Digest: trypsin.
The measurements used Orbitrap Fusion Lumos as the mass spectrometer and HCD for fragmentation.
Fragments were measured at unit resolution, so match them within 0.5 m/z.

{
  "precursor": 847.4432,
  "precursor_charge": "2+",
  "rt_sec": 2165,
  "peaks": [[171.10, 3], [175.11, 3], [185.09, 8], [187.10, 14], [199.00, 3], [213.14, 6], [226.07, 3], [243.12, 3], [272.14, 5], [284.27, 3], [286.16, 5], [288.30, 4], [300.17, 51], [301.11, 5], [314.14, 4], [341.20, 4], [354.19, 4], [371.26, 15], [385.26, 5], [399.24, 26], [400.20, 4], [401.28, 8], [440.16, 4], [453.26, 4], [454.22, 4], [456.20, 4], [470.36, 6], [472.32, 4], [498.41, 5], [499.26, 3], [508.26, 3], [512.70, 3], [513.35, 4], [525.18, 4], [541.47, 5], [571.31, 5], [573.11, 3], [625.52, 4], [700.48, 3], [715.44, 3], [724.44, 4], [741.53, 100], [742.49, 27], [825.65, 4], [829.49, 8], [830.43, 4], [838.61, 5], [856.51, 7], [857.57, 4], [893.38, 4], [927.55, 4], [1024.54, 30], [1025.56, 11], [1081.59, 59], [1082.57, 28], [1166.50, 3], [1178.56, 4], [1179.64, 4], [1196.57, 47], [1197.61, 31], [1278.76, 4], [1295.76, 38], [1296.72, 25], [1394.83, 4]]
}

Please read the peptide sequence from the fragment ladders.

The precursor is at m/z 847.4432, its charge is 2+, and its neutral mass is 1692.872 Da.

Start at 19.018 (water plus a proton) and follow the y series from the C-terminus:
y1 175.11: +156.09 = R
y2 288.30: +113.19 = L/I
y3 401.28: +112.98 = L/I
y ion 741.53: +340.25 = unidentified residues
y ion 856.51: +114.98 = D
y ion 927.55: +71.04 = A
y ion 1024.54: +96.99 = P
y ion 1081.59: +57.05 = G
y ion 1196.57: +114.98 = D
y ion 1295.76: +99.19 = V
y ion 1394.83: +99.07 = V
How far from the last y ion to MH+? 299.05 = perhaps L/I + W (order unknown)

With a proton (1.007) as the starting point, the b ladder from the N-terminus reads:
b ion 187.10: +186.09 = perhaps W, or A + D, or E + G, or S + V (order unknown)
b ion 300.17: +113.07 = L/I
b ion 399.24: +99.07 = V
b ion 1178.56: +779.32 = unidentified residues

Across the two ladders, b 1178.56 to the complement of y 741.53: 225.20 = perhaps K/Q + P (order unknown)
Across the two ladders, b 1178.56 to the complement of y 401.28: 115.05 = D

Sequence with mass gaps: <gap 186.09>LVVDGPAD<gap 225.20>DLLR. L = Leu or Ile.

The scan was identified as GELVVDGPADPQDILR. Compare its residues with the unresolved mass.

The gap of 186.09 is GE, calculated 186.064.
The gap of 225.20 is PQ, calculated 225.111.
Its calculated mass is 1692.868 Da, and the precursor gives 1692.872.

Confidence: 0.99
Marked peaks: 175.11 -> y1, 288.30 -> y2, 401.28 -> y3, 741.53 -> y6, 856.51 -> y7, 927.55 -> y8, 1024.54 -> y9, 1081.59 -> y10, 541.47 -> y10++, 1196.57 -> y11, 1295.76 -> y12, 1394.83 -> y13, 187.10 -> b2, 300.17 -> b3, 399.24 -> b4, 1178.56 -> b12, 724.44 -> y6-NH3, 272.14 -> a3, 371.26 -> a4, 470.36 -> a5, 400.20 -> b4 isotope, 742.49 -> y6 isotope, 857.57 -> y7 isotope, 1025.56 -> y9 isotope, 1082.57 -> y10 isotope, 1197.61 -> y11 isotope, 1296.72 -> y12 isotope